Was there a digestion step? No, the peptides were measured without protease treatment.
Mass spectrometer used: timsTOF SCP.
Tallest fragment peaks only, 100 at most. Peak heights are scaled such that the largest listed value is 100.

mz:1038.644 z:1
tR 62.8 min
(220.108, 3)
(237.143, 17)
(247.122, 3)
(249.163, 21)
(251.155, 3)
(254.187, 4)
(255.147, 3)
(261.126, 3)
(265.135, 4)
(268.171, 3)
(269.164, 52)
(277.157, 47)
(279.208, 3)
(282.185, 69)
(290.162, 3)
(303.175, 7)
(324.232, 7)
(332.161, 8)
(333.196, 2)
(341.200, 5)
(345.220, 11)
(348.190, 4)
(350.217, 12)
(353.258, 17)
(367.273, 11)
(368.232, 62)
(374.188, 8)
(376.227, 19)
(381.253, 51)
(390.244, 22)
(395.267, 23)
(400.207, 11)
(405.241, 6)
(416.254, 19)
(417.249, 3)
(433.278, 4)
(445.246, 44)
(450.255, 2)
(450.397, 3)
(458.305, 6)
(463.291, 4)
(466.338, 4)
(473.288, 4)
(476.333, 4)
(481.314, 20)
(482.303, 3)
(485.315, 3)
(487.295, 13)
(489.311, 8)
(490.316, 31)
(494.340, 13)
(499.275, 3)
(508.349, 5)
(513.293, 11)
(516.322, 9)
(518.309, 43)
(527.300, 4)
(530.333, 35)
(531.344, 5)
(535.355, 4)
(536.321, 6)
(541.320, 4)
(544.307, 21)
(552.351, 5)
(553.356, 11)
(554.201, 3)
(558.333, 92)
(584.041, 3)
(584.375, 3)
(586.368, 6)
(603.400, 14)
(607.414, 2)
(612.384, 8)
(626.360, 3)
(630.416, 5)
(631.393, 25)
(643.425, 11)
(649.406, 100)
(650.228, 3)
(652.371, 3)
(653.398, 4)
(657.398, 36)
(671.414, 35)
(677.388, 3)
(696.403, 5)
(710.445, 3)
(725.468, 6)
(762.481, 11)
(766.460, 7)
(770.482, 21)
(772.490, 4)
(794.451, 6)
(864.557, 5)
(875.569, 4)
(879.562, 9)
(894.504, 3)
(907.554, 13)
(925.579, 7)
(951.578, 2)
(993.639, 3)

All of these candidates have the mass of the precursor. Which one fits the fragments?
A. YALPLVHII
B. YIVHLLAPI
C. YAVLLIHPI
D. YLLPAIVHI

D, which is YLLPAIVHI. Matches (b and y ions) = 8 for A, 7 for B, 2 for C and 14 for D.

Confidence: firm, 99%
Annotation:
| m/z | ion |
|---|---|
| 249.163 | a2 |
| 251.155 | y2-H2O |
| 269.164 | y2 |
| 277.157 | b2 |
| 282.185 | internal LPA |
| 324.232 | internal LLP |
| 350.217 | y3-H2O |
| 368.232 | y3 |
| 381.253 | internal PAIV |
| 390.244 | b3 |
| 395.267 | internal LLPA |
| 481.314 | y4 |
| 487.295 | b4 |
| 518.309 | internal PAIVH |
| 530.333 | a5 |
| 531.344 | a5 13C |
| 552.351 | y5 |
| 558.333 | b5 |
| 643.425 | a6 |
| 649.406 | y6 |
| 653.398 | b6-H2O |
| 671.414 | b6 |
| 762.481 | y7 |
| 770.482 | b7 |
| 875.569 | y8 |
| 879.562 | a8 |
| 907.554 | b8 |